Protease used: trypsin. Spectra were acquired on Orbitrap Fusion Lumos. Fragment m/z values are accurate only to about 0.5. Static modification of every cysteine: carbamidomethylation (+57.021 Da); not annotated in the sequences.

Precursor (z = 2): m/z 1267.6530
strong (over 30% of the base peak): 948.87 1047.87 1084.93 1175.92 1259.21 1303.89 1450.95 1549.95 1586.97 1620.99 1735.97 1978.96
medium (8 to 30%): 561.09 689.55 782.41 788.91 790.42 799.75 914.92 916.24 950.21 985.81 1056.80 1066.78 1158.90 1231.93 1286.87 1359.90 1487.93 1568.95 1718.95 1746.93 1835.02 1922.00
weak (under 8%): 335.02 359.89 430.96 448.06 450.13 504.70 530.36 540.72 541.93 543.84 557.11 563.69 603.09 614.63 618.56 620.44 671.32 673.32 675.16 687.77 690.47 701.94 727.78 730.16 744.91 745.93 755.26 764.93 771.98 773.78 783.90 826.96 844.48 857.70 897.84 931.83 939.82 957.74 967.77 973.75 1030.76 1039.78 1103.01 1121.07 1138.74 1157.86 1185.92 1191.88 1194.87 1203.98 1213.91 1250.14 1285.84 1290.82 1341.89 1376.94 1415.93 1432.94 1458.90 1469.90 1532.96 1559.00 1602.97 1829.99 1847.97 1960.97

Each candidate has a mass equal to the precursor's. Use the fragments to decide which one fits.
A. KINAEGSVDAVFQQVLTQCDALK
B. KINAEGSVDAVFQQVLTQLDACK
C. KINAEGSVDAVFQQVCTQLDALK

Chosen: C (KINAEGSVDAVFQQVCTQLDALK). Series b and y, matched ions: 22 for A, 21 for B and 26 for C.

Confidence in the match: near certain
Explained peaks:
* 687.77 = y(6)
* 788.91 = y(7)
* 948.87 = y(8)
* 1047.87 = y(9)
* 1175.92 = y(10)
* 1303.89 = y(11)
* 1450.95 = y(12)
* 1549.95 = y(13)
* 1620.99 = y(14)
* 1735.97 = y(15)
* 1835.02 = y(16)
* 1922.00 = y(17)
* 1978.96 = y(18)
* 799.75 = b(8)
* 914.92 = b(9)
* 985.81 = b(10)
* 1084.93 = b(11)
* 1231.93 = b(12)
* 1359.90 = b(13)
* 1487.93 = b(14)
* 1586.97 = b(15)
* 1746.93 = b(16)
* 1847.97 = b(17)
* 1030.76 = y(9)-NH3
* 1157.86 = y(10)-H2O
* 1158.90 = y(10)-NH3
* 1285.84 = y(11)-H2O
* 1286.87 = y(11)-NH3
* 1432.94 = y(12)-H2O
* 1532.96 = y(13)-NH3
* 1602.97 = y(14)-H2O
* 782.41 = b(8)-NH3
* 967.77 = b(10)-H2O
* 1066.78 = b(11)-H2O
* 1213.91 = b(12)-H2O
* 1341.89 = b(13)-H2O
* 1469.90 = b(14)-H2O
* 1568.95 = b(15)-H2O
* 1829.99 = b(17)-H2O
* 957.74 = a(10)
* 1056.80 = a(11)
* 1559.00 = a(15)
* 1718.95 = y(15)-NH3 or a(16)